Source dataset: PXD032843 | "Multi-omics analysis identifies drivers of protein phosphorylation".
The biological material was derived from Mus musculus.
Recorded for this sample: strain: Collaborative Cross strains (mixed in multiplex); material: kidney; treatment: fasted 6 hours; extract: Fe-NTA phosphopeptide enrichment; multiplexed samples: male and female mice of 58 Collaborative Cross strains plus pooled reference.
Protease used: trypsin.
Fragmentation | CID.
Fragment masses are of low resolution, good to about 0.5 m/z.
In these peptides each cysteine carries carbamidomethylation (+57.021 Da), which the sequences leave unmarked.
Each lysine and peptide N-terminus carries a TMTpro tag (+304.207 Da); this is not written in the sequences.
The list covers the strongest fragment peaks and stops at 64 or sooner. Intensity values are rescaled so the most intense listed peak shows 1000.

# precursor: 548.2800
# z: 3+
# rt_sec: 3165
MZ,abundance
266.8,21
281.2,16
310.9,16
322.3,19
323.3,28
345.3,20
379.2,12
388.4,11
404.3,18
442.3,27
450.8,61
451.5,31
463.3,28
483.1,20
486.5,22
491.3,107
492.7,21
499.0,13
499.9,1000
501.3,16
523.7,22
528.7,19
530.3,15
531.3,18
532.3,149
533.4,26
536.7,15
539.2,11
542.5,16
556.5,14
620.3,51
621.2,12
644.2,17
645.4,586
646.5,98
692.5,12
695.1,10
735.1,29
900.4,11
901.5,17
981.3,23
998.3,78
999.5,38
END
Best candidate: VQIPNS(ph)PSNFR 99%
Modified residues: phosphorylation on S6 | Bonds covered: 3 of 10 | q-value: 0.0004 | Protein match: Sodium/hydrogen exchanger 3 (Slc9a3, G3X939) | Position in protein: 784-794 | Organism: Mus musculus | Order taken from the database: V1-Q2, P4-F10
Fragment annotation: 499.9 -> y(8)++ | 645.4 -> b(3) | 532.3 -> b(2) | 646.5 -> b(3) isotope | 998.3 -> y(8) | 450.8 -> y(8)-H3PO4++ | 999.5 -> y(8) isotope | 735.1 -> b(10)++ | 463.3 -> b(6)-H3PO4++ | 442.3 -> y(7)-H2O++ | 533.4 -> b(2) isotope | 345.3 -> y(6)-H3PO4++ | 900.4 -> y(8)-H3PO4